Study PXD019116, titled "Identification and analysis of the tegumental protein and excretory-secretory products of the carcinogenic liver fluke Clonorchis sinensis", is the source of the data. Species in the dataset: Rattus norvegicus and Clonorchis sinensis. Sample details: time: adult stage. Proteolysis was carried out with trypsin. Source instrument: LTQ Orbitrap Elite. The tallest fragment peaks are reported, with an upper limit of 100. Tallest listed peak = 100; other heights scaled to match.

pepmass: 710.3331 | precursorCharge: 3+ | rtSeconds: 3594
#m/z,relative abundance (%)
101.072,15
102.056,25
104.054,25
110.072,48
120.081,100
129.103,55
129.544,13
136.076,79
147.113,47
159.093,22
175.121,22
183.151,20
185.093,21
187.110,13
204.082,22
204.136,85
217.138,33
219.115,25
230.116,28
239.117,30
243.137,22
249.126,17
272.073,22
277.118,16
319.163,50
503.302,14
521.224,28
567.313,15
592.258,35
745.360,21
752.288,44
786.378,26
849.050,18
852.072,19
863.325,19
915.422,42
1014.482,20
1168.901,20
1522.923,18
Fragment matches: 147.11 (y1+), 204.14 (y2+), 319.16 (y3+), 521.22 (y5+), 592.26 (y6+), 752.29 (y7+), 230.12 (b2+), 129.10 (y1-H2O+), 187.11 (y2-NH3+), 863.33 (y8-NH3+), 745.36 (b7-H2O+), 101.07 (a1+), 219.12 (FA internal), 243.14 (LE internal), 249.13 (TF internal), 102.06 (immonium E), 104.05 (immonium M), 120.08 (immonium F)
Candidate peptides: {"QTFADSILEMLQC(+57.02)ASDDGK": "90%"}
Molecular formula: C88H141N23O34S2; Calculated monoisotopic mass: 2127.9453 Da; Error: +15.1 ppm; Backbone bonds with an ion: 7 of 18